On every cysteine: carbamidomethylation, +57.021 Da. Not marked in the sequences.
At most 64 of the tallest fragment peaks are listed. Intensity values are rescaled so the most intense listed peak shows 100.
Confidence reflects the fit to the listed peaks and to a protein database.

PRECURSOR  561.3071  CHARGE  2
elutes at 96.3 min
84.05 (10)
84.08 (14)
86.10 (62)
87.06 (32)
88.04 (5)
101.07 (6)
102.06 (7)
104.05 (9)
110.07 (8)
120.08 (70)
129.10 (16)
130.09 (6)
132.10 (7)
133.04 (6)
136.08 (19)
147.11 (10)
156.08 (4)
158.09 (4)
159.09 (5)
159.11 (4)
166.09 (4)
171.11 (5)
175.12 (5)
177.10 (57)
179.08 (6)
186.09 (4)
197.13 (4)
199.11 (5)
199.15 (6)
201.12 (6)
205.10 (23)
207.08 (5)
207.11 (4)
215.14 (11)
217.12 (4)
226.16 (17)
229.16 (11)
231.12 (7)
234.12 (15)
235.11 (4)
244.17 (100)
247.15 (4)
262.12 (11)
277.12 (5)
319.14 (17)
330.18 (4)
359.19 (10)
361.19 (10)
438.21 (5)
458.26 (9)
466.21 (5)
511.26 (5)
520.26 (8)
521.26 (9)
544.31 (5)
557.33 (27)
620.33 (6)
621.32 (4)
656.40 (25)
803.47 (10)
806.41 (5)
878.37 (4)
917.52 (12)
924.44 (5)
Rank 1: GFNFVVVDPK, probability 99%
Molecular formula: C54H80N12O14; Calculated mass: 1120.5917 Da; Precursor error: +7.1 ppm; Source protein: ILEI/PANDER domain-containing protein (NEMVEDRAFT_v1g198494, A7RKN2); Position in protein: 145-154; Protein's organism: Nematostella vectensis; Measured neutral mass: 1120.600 Da
Ion assignments:
84.05 (10) "unassigned"
84.08 (14) "imm. K-NH3"
86.10 (62) "unassigned"
87.06 (32) "imm. N"
88.04 (5) "imm. D"
101.07 (6) "unassigned"
102.06 (7) "unassigned"
104.05 (9) "unassigned"
110.07 (8) "unassigned"
120.08 (70) "imm. F"
129.10 (16) "y1-H2O"
130.09 (6) "y1-NH3"
132.10 (7) "unassigned"
133.04 (6) "unassigned"
136.08 (19) "unassigned"
147.11 (10) "y1"
156.08 (4) "unassigned"
158.09 (4) "unassigned"
159.09 (5) "unassigned"
159.11 (4) "unassigned"
166.09 (4) "unassigned"
171.11 (5) "unassigned"
175.12 (5) "unassigned"
177.10 (57) "a2"
179.08 (6) "unassigned"
186.09 (4) "unassigned"
197.13 (4) "unassigned"
199.11 (5) "unassigned"
199.15 (6) "int. VV"
201.12 (6) "unassigned"
205.10 (23) "b2"
207.08 (5) "unassigned"
207.11 (4) "unassigned"
215.14 (11) "unassigned"
217.12 (4) "unassigned"
226.16 (17) "y2-H2O"
229.16 (11) "unassigned"
231.12 (7) "unassigned"
234.12 (15) "int. FN-CO"
235.11 (4) "unassigned"
244.17 (100) "y2"
247.15 (4) "int. FV"
262.12 (11) "int. FN"
277.12 (5) "unassigned"
319.14 (17) "b3"
330.18 (4) "unassigned"
359.19 (10) "y3"
361.19 (10) "int. NFV"
438.21 (5) "a4"
458.26 (9) "y4"
466.21 (5) "b4"
511.26 (5) "unassigned"
520.26 (8) "unassigned"
521.26 (9) "unassigned"
544.31 (5) "unassigned"
557.33 (27) "y5"
620.33 (6) "unassigned"
621.32 (4) "unassigned"
656.40 (25) "y6"
803.47 (10) "y7"
806.41 (5) "unassigned"
878.37 (4) "unassigned"
917.52 (12) "y8"
924.44 (5) "unassigned"

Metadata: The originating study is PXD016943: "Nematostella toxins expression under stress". The sample comes from Nematostella vectensis. Conditions of this sample: material: whole polyps (3 females pooled); strain: North Carolina population; treatment: control (20 °C, normal conditions). Digestion: trypsin. Fragmentation by HCD; spectra measured on Q Exactive.